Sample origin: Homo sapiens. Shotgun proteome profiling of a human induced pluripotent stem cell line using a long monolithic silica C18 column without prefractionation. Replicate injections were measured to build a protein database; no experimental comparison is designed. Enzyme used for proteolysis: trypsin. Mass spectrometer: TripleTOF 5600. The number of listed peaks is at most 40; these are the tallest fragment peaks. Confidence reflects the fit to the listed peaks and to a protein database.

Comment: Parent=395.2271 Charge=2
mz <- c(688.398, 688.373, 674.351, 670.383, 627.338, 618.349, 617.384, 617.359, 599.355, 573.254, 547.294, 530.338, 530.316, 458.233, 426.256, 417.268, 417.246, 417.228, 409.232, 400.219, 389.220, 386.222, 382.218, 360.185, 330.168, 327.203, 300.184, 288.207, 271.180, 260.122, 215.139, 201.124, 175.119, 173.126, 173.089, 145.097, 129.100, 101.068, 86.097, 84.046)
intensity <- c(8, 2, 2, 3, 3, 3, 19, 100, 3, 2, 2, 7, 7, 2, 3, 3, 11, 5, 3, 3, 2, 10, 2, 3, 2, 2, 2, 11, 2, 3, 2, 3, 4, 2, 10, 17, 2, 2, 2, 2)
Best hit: TASIELR (fairly confident)
Mods: none; Monoisotopic mass: 788.4392 Da; Precursor mass error: +0.5 ppm; Cleavages seen: 6 of 6; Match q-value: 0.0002
Marked peaks:
  86.10 Imm-L/I
  145.10 a2
  173.09 b2
  175.12 y1
  201.12 internal-SI
  260.12 b3
  271.18 y2-NH3
  288.21 y2
  300.18 y5-H2O++
  330.17 internal-SIE
  386.22 precursor-H2O++
  400.22 y3-NH3
  417.25 y3
  530.34 y4
  599.36 y5-H2O
  617.36 y5
  670.38 y6-H2O
  688.40 y6